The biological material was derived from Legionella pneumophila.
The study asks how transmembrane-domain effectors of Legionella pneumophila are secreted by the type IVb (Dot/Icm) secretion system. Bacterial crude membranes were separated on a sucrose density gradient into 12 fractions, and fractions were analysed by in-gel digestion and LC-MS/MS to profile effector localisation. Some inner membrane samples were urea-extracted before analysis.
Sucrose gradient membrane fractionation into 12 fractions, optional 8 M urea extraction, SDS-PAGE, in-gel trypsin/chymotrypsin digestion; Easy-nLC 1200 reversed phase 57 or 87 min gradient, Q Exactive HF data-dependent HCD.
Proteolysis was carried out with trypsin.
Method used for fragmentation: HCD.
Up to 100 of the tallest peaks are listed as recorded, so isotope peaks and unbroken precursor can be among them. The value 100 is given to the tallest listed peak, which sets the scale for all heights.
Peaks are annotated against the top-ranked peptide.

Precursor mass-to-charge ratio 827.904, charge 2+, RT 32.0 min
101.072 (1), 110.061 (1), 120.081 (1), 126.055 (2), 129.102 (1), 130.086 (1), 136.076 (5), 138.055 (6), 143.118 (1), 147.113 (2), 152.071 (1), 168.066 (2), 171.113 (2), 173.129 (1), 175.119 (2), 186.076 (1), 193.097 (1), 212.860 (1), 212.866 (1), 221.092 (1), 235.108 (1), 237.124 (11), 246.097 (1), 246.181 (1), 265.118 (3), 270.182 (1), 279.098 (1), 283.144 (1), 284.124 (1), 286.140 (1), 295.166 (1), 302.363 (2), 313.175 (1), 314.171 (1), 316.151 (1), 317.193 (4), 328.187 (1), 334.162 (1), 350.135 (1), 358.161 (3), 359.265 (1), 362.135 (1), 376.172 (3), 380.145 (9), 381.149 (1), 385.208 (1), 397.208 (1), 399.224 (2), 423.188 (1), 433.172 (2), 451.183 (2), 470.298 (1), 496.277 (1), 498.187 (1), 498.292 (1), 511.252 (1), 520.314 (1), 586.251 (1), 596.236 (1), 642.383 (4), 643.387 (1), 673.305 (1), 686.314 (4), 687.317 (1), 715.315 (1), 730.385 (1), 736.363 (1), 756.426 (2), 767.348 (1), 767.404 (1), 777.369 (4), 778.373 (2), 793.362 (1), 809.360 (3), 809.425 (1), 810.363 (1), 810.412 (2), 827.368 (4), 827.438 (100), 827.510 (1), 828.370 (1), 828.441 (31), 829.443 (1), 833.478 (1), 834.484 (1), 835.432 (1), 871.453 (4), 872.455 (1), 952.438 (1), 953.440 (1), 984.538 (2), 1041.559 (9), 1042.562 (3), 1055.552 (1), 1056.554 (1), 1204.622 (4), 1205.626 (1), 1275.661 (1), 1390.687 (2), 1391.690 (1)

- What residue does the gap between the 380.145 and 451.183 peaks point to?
  A residue mass of 71.037, that of alanine (A), matches the observed gap of 71.038.

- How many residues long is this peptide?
  It has 15 residues.

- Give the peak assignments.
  [(237.124, "a2"), (380.145, "b3"), (1041.559, "y10"), (136.076, "imm. Y"), (642.383, "y6"), (871.453, "y8"), (1204.622, "y11"), (265.118, "b2"), (1042.562, "y10 M+1"), (451.183, "b4"), (399.224, "GELV internal"), (756.426, "y7"), (1390.687, "y13"), (171.113, "GI internal"), (147.113, "y1"), (984.538, "y9"), (433.172, "b4-H2O"), (1275.661, "y12"), (350.135, "YDA internal"), (1205.626, "y11 M+1"), (279.098, "YD internal"), (872.455, "y8 M+1"), (643.387, "y6 M+1"), (286.140, "GID internal"), (1391.690, "y13 M+1"), (359.265, "y3"), (129.102, "y1-H2O"), (397.208, "PGEL internal"), (284.124, "PGE internal"), (496.277, "PGELV internal"), (221.092, "YG internal"), (143.118, "GI-CO internal"), (130.086, "y1-NH3"), (362.135, "b3-H2O"), (470.298, "y4-H2O"), (423.188, "a4"), (596.236, "b5-H2O"), (193.097, "YG-CO internal"), (381.149, "b3 M+1"), (246.181, "y2"), (235.108, "AY internal")]

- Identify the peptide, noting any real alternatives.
  TYDAYGIDNPGELVK (confidence 0.99)